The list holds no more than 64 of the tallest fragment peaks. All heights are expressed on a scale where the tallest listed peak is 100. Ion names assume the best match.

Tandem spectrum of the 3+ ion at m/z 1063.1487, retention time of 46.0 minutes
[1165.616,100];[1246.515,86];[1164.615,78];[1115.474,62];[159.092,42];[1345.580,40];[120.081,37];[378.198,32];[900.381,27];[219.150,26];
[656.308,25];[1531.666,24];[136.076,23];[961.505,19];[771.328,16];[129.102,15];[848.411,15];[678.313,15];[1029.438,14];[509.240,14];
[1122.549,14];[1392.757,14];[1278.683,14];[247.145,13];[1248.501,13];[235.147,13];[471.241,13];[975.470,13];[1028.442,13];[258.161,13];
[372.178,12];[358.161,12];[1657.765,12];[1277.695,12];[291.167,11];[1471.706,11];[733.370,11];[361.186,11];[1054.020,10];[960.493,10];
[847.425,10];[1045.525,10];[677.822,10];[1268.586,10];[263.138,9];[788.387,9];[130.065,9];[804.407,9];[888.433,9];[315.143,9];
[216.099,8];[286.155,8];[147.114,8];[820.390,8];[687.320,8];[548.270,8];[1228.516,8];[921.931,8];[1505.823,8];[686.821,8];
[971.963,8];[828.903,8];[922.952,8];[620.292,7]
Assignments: 1246.515: y11, 1115.474: y10, 159.092: W immonium, 1345.580: y12, 120.081: F immonium, 378.198: y4, 900.381: y8, 219.150: a2, 656.308: y6, 1531.666: y13, 136.076: Y immonium, 771.328: y7, 129.102: y1-H2O, 678.313: b11-NH3++, 1029.438: y9 isotope, 509.240: y5, 1122.549: b9, 247.145: b2, 975.470: b8, 1028.442: y9, 258.161: int. WV-CO, 291.167: y3, 1471.706: b12, 361.186: b3, 677.822: b11-H2O++, 1268.586: b10-NH3, 804.407: b6, 315.143: int. GAW, 216.099: int. SQ, 286.155: int. WV, 147.114: y1, 820.390: b15-NH3++, 687.320: b11++ isotope, 1228.516: y11-H2O, 921.931: b16++, 686.821: b11++, 828.903: b15++
Match: FVNEKWGNFYSVGGAWVMSQEDFMSGSK
Match confidence: 99%
Also possible: none
Mods: none
Molecular formula: C145H203N35O43S2
Theoretical neutral mass: 3186.4215 Da
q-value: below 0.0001
Source protein: TonB-dependent receptor plug (Celly_0667, F0RBA0)
Position in protein: 648-675
Residues the ladder does not order: F1-V2, E4-W6, G7-N8, Y10-S11, G13-A15, G26-S27

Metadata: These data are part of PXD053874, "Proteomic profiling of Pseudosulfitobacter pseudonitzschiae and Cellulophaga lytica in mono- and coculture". Species listed for the study: Cellulophaga lytica and Pseudosulfitobacter pseudonitzschiae. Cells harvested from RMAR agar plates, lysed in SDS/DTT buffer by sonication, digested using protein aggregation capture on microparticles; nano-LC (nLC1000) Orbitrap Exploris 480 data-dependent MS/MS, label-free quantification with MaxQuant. The sample: material: cells from agar colonies; medium: RMAR agar (1.2% agar). For digestion, trypsin was used. Acquisition: HCD on Orbitrap Exploris 480.